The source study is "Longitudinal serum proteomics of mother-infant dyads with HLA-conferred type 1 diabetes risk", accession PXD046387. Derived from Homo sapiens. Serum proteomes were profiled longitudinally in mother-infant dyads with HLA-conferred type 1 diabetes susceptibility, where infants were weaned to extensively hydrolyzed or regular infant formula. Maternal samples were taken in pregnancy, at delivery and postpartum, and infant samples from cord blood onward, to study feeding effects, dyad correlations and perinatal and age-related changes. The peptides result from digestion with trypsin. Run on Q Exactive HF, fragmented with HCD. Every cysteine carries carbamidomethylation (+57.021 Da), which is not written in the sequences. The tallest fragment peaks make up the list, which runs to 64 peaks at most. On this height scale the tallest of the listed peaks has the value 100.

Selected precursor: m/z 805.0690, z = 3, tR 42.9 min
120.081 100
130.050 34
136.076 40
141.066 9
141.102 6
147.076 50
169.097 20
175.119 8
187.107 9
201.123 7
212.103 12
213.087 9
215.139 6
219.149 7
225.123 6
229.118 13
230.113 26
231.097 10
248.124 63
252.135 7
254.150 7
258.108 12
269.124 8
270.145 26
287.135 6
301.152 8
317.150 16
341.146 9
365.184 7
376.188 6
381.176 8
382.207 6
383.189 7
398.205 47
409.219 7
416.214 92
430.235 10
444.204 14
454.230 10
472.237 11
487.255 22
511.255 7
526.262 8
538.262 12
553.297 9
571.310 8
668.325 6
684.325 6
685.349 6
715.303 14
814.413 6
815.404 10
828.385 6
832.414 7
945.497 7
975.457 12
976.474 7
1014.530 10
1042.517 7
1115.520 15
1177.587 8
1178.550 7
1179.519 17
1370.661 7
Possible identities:
1. AGTELVNFLS[Formyl]YFVELGTQPATQ [long shot]
Measured neutral mass: 2412.185 Da
Marked peaks: 120.08 = immonium F, 130.05 = y1-NH3, 136.08 = immonium Y, 141.10 = int(PA-CO), 147.08 = y1, 169.10 = int(PA), 201.12 = int(LS[Formyl]-CO), 212.10 = b3-H2O, 229.12 = int(LS[Formyl]), 230.11 = b3, 231.10 = y2-NH3, 248.12 = y2, 252.14 = int(PAT-H2O), 269.12 = int(GTQ-H2O), 270.15 = int(PAT), 287.14 = int(GTQ), 301.15 = y3-H2O, 341.15 = b4-H2O, 376.19 = int(FLS[Formyl]), 398.21 = y4-H2O, 416.21 = y4, 454.23 = b5-H2O, 472.24 = b5, 526.26 = y5-H2O, 553.30 = b6-H2O, 571.31 = b6, 668.33 = b7-NH3, 684.33 = y7-H2O, 685.35 = b7, 814.41 = b8-H2O, 832.41 = b8, 945.50 = b9, 1042.52 = b10-H2O, 1370.66 = b12